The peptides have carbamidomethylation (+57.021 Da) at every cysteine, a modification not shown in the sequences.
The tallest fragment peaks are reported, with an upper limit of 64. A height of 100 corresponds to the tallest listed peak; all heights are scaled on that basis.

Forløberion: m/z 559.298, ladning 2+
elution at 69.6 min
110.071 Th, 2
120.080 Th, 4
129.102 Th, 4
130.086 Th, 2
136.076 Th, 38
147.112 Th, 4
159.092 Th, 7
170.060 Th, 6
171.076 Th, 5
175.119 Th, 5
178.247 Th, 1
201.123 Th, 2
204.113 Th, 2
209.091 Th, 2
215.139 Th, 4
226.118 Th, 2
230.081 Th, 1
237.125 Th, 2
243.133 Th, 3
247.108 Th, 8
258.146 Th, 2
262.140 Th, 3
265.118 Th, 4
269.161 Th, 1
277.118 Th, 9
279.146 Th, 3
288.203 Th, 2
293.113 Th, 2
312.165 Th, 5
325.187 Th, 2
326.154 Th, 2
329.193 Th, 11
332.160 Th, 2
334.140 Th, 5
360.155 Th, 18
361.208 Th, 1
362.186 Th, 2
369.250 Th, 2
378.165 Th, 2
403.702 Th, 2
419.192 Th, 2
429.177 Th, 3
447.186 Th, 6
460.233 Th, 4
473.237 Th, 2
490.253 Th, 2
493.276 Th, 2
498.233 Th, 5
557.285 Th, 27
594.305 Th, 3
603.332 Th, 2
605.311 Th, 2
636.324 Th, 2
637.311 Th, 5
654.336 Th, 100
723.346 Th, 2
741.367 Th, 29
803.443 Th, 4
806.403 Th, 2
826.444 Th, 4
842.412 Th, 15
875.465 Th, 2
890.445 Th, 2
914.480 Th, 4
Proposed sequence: WQTVLEVDK
Probability correct: 90%
Bond coverage: 6 of 8
Protein: DUF4776 domain-containing protein (g.28630, A0A1B6FYN2)
Observed mass: 1116.581 Da
Annotated peaks: [(147.112, "y1"), (262.140, "y2"), (361.208, "y3"), (490.253, "y4"), (603.332, "y5"), (803.443, "y7"), (129.102, "y1-H2O"), (130.086, "y1-NH3"), (914.480, "y8-NH3"), (498.233, "b4-NH3"), (159.092, "immonium W")]

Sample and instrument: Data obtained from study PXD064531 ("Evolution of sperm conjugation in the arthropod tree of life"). Conditions of this sample: organism: Cuerna striata; material: spermatostyles (pooled from several males); extract: SDS-PAGE gel slice, in-gel tryptic digest; fraction: gel slice 3. The proteins had been digested by trypsin. The measurements were made on Orbitrap Fusion Lumos.